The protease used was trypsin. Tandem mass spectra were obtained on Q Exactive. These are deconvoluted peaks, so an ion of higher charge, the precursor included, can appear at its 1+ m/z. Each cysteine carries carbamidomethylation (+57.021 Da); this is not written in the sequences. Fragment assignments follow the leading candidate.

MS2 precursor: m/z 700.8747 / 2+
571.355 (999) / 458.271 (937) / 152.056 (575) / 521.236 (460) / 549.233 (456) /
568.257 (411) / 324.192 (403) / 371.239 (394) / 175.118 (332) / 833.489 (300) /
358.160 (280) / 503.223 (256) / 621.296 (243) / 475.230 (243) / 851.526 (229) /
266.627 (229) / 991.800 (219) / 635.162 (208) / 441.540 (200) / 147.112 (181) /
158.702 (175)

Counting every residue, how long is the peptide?
Residues: 12.

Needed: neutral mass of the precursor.
Neutral mass = 2 × (m/z − 1.00728) = 1399.735 Da.

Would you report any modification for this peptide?
Yes, it carries cyclisation to pyroglutamate on the N-terminus.

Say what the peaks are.
y1 175.118
b3 324.192
LED internal 358.160
y3 371.239
y4 458.271
b5 568.257
y5 571.355
y7 833.489

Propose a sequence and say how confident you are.
[Gln->pyro-Glu]-QVLEDYVISPVR - confident, 99%

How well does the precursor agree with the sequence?
Error +0.1 ppm vs. calculated m/z 700.8746.

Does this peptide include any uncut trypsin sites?
No.

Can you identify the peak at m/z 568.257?
The signal at m/z 568.257 is annotated b5: the first 5 residues (QVLED), charge 1+.

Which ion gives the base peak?
m/z 571.355 is assigned as y5, that is, the last 5 residues (ISPVR), charge 1+.